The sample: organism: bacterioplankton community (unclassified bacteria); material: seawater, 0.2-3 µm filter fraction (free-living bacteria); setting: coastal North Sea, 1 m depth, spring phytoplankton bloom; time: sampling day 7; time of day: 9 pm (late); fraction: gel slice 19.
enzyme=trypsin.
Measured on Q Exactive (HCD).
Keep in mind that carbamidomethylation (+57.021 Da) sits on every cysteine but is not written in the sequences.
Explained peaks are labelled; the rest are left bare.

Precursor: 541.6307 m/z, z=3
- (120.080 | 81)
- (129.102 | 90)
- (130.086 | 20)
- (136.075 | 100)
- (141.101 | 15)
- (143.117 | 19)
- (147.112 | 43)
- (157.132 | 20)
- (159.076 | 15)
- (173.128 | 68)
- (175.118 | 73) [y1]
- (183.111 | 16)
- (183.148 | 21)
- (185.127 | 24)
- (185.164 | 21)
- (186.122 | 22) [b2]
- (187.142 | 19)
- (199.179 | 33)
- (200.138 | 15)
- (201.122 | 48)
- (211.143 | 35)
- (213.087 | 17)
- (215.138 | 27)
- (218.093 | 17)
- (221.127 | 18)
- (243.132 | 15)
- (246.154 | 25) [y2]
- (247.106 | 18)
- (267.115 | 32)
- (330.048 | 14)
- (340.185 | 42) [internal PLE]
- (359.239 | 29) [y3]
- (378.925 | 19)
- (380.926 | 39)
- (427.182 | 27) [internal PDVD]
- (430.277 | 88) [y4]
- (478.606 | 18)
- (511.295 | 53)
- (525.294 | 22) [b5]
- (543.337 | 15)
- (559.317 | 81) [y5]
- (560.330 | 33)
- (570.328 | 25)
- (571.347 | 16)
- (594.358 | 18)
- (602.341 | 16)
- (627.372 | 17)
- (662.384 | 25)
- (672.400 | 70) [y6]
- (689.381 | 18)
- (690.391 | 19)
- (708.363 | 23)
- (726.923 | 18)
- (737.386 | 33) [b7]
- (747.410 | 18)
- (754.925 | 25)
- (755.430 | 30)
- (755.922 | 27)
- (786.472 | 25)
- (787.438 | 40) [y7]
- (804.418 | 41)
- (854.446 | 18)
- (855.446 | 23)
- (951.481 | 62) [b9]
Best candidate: GKPLEPDVDLEAIAR, probability 99%
PTMs: none
Intensity explained: 30%
Order taken from the database: G1-K2, P3-E5, P6-D7